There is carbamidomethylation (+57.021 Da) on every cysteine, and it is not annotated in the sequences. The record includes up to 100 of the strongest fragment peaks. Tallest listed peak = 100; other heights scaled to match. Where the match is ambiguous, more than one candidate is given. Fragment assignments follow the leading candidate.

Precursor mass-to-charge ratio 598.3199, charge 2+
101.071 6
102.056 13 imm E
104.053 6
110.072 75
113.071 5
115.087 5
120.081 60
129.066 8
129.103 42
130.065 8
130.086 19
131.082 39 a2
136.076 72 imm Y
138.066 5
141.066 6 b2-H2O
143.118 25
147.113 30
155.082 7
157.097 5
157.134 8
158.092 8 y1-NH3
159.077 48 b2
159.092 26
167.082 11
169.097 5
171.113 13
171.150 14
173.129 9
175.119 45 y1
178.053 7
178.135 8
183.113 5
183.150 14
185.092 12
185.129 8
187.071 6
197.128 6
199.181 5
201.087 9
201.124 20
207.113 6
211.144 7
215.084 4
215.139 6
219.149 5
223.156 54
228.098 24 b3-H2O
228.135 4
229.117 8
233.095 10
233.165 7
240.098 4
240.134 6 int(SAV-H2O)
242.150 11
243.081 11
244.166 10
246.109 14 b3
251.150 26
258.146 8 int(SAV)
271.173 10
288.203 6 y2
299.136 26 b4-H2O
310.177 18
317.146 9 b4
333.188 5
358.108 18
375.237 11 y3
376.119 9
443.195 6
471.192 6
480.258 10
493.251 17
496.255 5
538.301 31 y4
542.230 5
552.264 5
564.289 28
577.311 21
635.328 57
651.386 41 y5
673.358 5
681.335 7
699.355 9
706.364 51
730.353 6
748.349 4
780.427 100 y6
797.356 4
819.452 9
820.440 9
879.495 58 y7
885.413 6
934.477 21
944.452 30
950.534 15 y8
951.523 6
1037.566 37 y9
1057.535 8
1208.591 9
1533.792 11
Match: SASAVELYSLR
Confidence in the match: high
Formula: C52H86N14O18; Precursor mass error: +0.7 ppm; Matched intensity: 36%; From protein: Leucine-rich repeat protein (LRRP) (Tb11.01.0680, Q384D3); Measured neutral mass: 1194.625 Da

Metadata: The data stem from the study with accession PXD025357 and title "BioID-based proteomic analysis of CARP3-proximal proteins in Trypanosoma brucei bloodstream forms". Sample organism: Trypanosoma brucei. Experimental condition: material: cells; time: bloodstream form. Cleaved with trypsin. The instrument in this experiment was Q Exactive. These are deconvoluted peaks, so an ion of higher charge, the precursor included, can appear at its 1+ m/z.